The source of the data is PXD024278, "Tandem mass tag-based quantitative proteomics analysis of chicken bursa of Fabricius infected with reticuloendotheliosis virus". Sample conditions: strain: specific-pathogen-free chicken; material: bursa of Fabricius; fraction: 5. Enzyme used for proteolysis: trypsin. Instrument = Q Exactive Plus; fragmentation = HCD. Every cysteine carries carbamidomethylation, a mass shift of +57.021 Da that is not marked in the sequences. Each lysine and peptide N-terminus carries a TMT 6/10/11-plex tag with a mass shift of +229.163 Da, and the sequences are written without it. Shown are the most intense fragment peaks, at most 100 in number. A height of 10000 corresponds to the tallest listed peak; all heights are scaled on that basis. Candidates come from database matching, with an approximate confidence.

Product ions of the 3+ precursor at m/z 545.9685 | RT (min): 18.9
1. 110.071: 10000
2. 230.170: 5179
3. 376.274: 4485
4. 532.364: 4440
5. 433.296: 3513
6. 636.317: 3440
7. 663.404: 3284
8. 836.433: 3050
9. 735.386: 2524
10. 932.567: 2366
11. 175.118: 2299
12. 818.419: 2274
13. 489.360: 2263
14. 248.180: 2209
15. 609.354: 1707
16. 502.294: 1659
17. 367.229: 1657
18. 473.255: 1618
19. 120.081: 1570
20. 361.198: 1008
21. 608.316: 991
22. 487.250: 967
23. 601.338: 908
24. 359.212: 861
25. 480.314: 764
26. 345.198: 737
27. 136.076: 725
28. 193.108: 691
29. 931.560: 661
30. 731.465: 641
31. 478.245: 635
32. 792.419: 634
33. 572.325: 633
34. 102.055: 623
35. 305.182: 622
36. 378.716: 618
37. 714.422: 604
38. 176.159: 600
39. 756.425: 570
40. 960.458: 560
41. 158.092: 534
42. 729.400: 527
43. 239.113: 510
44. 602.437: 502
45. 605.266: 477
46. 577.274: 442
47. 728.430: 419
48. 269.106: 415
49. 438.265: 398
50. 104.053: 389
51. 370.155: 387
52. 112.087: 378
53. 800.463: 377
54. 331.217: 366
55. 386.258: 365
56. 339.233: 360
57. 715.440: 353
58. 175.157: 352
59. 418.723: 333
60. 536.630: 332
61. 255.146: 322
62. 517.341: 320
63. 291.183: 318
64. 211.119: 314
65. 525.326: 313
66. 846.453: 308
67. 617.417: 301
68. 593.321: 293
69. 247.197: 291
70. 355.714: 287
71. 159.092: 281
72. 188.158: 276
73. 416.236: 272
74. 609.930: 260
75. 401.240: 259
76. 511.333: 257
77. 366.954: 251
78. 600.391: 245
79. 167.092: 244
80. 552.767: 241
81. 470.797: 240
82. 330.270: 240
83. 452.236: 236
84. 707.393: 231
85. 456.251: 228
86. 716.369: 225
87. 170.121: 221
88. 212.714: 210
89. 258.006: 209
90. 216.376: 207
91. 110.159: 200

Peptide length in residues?
It contains 11 residues.

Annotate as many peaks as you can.
mz,ion
376.27,y1 +K
433.30,y2 +G
532.36,y3 +V
663.40,y4 +M
800.46,y5 +H
345.20,b1 +D
416.24,b2 +A
473.26,b3 +G
636.32,b4 +Y
735.39,b5 +V
836.43,b6 +T
487.25,b7(2+) +H
552.77,b8(2+) +M
818.42,b6-H2O
478.25,b7-H2O(2+)
707.39,a5
211.12,internal-TH-CO
239.11,internal-TH
269.11,internal-HM
370.16,internal-THM
104.05,imm. M
110.07,imm. H
136.08,imm. Y
230.17,cleaved tag

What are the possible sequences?
DAGYVTHMVGK
Chance of being right: 0.99
Close rivals: none

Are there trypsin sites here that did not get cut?
The peptide contains none.